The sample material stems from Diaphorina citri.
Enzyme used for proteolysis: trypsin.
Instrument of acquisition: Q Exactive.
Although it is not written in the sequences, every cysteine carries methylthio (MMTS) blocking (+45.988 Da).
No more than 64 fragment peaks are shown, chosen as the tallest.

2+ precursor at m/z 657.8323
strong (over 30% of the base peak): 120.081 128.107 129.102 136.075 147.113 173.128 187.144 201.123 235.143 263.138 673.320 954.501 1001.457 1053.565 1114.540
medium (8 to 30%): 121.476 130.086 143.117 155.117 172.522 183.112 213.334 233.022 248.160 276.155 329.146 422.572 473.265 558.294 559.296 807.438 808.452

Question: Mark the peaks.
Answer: 147.113 = y1, 248.160 = y2, 558.294 = y4, 673.320 = y5, 1001.457 = y8, 1114.540 = y9, 201.123 = b2, 129.102 = y1-H2O, 130.086 = y1-NH3, 183.112 = b2-H2O, 173.128 = a2, 329.146 = internal DNV, 120.081 = immonium F, 136.075 = immonium Y

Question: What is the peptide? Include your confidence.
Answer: VTIDNVDYFTK, probability 99%

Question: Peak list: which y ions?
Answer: y1, y2, y4, y5, y8 and y9.

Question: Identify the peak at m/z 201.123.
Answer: m/z 201.123 is identified as b2, representing the first 2 residues (VT), charge 1+.